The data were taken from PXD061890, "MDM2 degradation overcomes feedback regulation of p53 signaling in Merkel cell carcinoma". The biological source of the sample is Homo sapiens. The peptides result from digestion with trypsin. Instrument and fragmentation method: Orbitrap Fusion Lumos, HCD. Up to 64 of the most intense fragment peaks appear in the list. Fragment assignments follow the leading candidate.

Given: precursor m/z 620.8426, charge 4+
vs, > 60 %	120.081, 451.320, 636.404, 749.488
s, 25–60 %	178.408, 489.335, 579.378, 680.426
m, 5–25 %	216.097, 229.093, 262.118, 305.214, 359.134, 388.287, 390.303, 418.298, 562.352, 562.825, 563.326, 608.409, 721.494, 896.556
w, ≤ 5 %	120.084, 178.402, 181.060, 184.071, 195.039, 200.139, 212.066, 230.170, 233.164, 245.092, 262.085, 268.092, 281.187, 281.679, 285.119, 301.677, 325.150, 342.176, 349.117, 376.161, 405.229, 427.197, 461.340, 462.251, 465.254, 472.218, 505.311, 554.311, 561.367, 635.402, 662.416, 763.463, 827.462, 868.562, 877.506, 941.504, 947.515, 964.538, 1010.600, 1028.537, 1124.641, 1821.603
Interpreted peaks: 451.320 y1; 579.378 y2; 680.426 y3; 827.462 y4; 941.504 y5; 1028.537 y6; 418.298 b1; 489.335 b2; 636.404 b3; 749.488 b4; 896.556 b5; 1010.600 b6; 1124.641 b7; 561.367 y2-18; 562.352 y2-17; 281.679 y2-17^2+; 662.416 y3-18; 763.463 y4-64; 405.229 y4-18^2+; 877.506 y5-64; 462.251 y5-18^2+; 964.538 y6-64; 390.303 a1; 461.340 a2; 608.409 a3; 721.494 a4; 868.562 a5; 216.097 int(SQ); 229.093 int(NN); 262.085 int(NM[Oxidation]); 262.118 int(FN); 342.176 int(NNL); 349.117 int(SNM[Oxidation]); 376.161 int(FNN); 120.081 immonium F; 305.214 tag ion
Rank 1: [TMTpro]-IAFIFNNLSQSNM[Oxidation]TQK[TMTpro]
Confidence: 99%
Next best: none close
Molecular formula: C98[13C]14H180N24[15N]4O32S | Error: +0.9 ppm | Bonds covered: 13 of 15 | Protein: CCR4-NOT transcription complex subunit 1 (CNOT1, A5YKK6) | Protein's organism: Homo sapiens | Observed mass: 2479.341 Da | Order taken from the database: L8-Q10